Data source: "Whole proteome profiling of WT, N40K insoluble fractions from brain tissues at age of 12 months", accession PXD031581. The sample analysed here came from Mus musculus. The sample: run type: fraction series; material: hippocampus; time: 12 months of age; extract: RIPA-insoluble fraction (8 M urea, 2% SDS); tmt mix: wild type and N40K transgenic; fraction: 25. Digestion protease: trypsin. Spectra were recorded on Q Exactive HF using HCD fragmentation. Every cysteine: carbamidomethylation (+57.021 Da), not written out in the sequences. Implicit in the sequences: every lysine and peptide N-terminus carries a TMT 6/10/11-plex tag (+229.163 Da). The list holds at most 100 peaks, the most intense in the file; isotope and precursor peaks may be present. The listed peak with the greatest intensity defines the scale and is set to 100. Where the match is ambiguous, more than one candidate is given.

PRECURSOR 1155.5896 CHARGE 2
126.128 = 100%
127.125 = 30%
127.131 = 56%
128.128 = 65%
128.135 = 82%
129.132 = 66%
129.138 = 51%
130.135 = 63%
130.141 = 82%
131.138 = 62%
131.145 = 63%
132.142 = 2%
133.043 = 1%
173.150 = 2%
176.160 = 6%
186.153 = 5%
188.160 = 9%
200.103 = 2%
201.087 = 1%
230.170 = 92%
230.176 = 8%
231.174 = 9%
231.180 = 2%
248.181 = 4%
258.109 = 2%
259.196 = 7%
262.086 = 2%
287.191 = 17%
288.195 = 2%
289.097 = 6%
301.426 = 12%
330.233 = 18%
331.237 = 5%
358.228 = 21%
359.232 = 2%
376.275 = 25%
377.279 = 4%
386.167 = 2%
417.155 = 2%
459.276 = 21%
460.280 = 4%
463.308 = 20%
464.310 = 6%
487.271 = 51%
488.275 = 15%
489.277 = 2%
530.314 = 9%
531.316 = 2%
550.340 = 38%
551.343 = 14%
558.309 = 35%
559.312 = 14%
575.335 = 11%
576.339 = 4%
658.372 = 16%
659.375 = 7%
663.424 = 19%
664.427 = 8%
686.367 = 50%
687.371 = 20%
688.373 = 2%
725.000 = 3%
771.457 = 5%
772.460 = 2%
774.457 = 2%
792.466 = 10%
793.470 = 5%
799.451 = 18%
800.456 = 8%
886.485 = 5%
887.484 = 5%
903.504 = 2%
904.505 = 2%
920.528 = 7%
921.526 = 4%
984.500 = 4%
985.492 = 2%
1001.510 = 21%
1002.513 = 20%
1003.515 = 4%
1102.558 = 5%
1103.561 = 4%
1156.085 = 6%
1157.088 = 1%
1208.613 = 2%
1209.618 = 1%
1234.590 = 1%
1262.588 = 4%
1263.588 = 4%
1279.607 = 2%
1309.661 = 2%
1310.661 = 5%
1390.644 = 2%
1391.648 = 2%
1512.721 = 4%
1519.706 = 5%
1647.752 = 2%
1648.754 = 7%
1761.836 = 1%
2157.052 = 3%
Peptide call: GAEAQLSDTCQQEISSK, 99%
Modified residues: only the fixed ones
Molecular formula: C89[13C]8H162N24[15N]2O36S
Cleavages seen: 16 of 16
Organism: Mus musculus
Observed mass: 2309.165 Da
Order not shown by the fragments: none
Assigned peaks: 126.128 = tag reporter, 230.170 = whole tag, 130.141 = tag reporter, 128.135 = tag reporter, 129.132 = tag reporter, 128.128 = tag reporter, 130.135 = tag reporter, 131.145 = tag reporter, 131.138 = tag reporter, 127.131 = tag reporter, 129.138 = tag reporter, 487.271 = b3, 686.367 = b5, 550.340 = y3, 558.309 = b4, 127.125 = tag reporter, 376.275 = y1, 459.276 = a3, 1001.510 = b8, 358.228 = b2, 687.371 = b5 iso1, 463.308 = y2, 1002.513 = b8 iso1, 663.424 = y4, 799.451 = b6, 330.233 = a2, 287.191 = b1, 658.372 = a5, 488.275 = b3 iso1, 551.343 = y3 iso1, 559.312 = b4 iso1, 792.466 = y5, 231.174 = whole tag iso1, 530.314 = a4, 800.456 = b6 iso1, 664.427 = y4 iso1, 659.375 = a5 iso1, 920.528 = y6, 259.196 = a1, 464.310 = y2 iso1, 289.097 = internal-CQ, 793.470 = y5 iso1, 771.457 = a6, 887.484 = b7 iso1, 886.485 = b7, 1102.558 = b9, 331.237 = a2 iso1, 1003.515 = b8 iso2, 1103.561 = b9 iso1, 921.526 = y6 iso1, 460.280 = a3 iso1, 377.279 = y1 iso1, 1263.588 = b10 iso1, 1262.588 = b10, 1391.648 = b11 iso1, 359.232 = b2 iso1, 903.504 = y6-NH3, 200.103 = internal-AQ, 258.109 = internal-QE, 1309.661 = y9, 774.457 = y5-H2O, 1208.613 = y8, 132.142 = tag reporter iso1, 262.086 = internal-TC, 1390.644 = b11, 288.195 = b1 iso1, 688.373 = b5 iso2, 386.167 = internal-QQE, 417.155 = internal-CQQ, 772.460 = a6 iso1, 1647.752 = b13, 489.277 = b3 iso2, 531.316 = a4 iso1, 904.505 = y6-NH3 iso1, 1234.590 = a10, 1209.618 = y8 iso1, 133.043 = immonium C(cam), 201.087 = internal-AE